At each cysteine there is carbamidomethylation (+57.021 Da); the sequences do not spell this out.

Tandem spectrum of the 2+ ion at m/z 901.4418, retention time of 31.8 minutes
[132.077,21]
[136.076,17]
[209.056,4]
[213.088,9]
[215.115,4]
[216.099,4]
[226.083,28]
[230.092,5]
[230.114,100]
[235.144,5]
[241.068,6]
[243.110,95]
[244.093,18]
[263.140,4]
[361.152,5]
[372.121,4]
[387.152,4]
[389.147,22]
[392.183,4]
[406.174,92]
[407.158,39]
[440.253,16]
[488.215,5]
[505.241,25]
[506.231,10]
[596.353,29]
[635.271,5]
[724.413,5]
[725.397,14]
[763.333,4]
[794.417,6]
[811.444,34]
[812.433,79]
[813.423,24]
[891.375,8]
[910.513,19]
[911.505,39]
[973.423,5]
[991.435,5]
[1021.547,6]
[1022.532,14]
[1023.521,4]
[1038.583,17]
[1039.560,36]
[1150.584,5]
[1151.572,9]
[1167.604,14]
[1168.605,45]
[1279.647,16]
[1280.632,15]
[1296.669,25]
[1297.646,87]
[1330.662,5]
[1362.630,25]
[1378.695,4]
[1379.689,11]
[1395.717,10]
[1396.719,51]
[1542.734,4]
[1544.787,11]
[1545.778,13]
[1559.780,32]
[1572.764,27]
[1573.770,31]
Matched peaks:
230.114 y2
440.253 y4
596.353 y5
725.397 y6
812.433 y7
911.505 y8
1039.560 y9
1168.605 y10
1297.646 y11
1396.719 y12
1559.780 y13
243.110 b2
406.174 b3
505.241 b4
763.333 b6
891.375 b7
1362.630 b11
1572.764 b13
213.088 y2-NH3
794.417 y7-H2O
1021.547 y9-H2O
1022.532 y9-NH3
1150.584 y10-H2O
1151.572 y10-NH3
1279.647 y11-H2O
1280.632 y11-NH3
1378.695 y12-H2O
1379.689 y12-NH3
1542.734 y13-NH3
226.083 b2-NH3
389.147 b3-NH3
488.215 b4-NH3
973.423 b8-NH3
215.115 a2
1544.787 a13
235.144 int YV-CO
263.140 int YV
387.152 int EEQ
392.183 int YVE
136.076 Imm-Y
1545.778 a13 iso1
1573.770 b13 iso1
First choice: NQYVEEQVSQ[Deamidated]RPLPN
Match probability: 0.75
Also possible: NQYVEEQ[Deamidated]VSQRPLPN (0.20)
The doubt is over which residue is modified.
Source protein: Transcription factor Dp family member 3 (TFDP3, Q5H9I0) | Location: 235-249 | Species: Homo sapiens | Observed mass: 1800.869 Da

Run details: Taxon: Homo sapiens. Fragmentation by HCD.